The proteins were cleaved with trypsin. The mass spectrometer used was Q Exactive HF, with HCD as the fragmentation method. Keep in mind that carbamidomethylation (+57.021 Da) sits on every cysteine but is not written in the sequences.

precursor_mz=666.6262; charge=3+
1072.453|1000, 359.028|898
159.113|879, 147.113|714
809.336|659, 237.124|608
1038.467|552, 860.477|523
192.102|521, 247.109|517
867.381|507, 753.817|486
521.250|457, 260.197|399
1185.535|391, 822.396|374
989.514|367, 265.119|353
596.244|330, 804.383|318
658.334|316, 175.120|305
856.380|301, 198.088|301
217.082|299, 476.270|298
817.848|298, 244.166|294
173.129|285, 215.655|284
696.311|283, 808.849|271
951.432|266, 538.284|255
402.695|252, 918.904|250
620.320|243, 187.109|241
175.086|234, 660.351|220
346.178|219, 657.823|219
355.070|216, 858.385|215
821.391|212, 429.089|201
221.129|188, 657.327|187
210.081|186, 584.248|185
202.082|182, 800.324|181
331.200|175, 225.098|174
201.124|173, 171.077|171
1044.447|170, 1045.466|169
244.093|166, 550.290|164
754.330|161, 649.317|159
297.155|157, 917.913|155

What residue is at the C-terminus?
Arginine [R].

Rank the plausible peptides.
1. YTVQDESHSEW[+15.9949]VSCVR (fairly high, 90%)

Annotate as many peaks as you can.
{"175.120": "y(1)", "237.124": "a(2)", "247.109": "b(2)-H2O", "265.119": "b(2)", "346.178": "b(3)-H2O", "402.695": "y(6)-H2O^2+", "521.250": "y(4)", "620.320": "y(5)", "696.311": "y(11)^2+", "753.817": "y(12)^2+", "804.383": "y(6)-H2O", "808.849": "y(13)-H2O^2+", "809.336": "y(13)-NH3^2+", "817.848": "y(13)^2+", "822.396": "y(6)", "858.385": "y(14)-H2O^2+", "867.381": "y(14)^2+", "917.913": "y(15)^2+", "951.432": "y(7)", "1038.467": "y(8)"}